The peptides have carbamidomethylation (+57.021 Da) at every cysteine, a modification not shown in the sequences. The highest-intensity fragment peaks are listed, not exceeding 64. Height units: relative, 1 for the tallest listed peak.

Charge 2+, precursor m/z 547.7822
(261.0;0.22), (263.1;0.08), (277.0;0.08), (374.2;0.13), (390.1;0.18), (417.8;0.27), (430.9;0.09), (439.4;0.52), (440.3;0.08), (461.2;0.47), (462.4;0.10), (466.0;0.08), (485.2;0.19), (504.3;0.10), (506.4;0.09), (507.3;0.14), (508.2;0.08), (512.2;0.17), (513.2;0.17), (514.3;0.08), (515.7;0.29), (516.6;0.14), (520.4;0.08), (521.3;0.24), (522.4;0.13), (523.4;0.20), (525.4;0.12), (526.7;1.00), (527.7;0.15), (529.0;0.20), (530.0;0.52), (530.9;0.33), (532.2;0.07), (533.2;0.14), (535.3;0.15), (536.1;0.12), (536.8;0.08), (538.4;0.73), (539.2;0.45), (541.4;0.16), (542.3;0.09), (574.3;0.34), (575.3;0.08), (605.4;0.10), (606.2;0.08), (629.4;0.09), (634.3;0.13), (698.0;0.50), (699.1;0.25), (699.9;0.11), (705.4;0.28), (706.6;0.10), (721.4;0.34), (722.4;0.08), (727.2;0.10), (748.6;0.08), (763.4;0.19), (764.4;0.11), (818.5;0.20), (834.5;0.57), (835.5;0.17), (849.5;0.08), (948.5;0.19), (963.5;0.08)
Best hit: MELM[+15.9949]LSQVK - 0.70; M[+15.9949]ELMLSQVK - 0.30
These differ only in where the modification sits.
Precursor neutral mass: 1093.550 Da
Identified fragments (best match): 261.0 [b2]; 374.2 [b3 or y3]; 417.8 [y7 2+]; 461.2 [y4]; 462.4 [y4 M+1]; 521.3 [b4]; 538.4 [parent-H2O 2+]; 574.3 [y5]; 575.3 [y5 M+1]; 634.3 [b5]; 721.4 [y6]; 722.4 [y6 M+1]; 834.5 [y7]; 835.5 [y7 M+1]; 849.5 [b7]; 948.5 [b8]; 963.5 [y8]

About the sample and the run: Proteolysis: trypsin. Peptides were fragmented with CID. Fragments were measured at unit resolution, so match them within 0.5 m/z.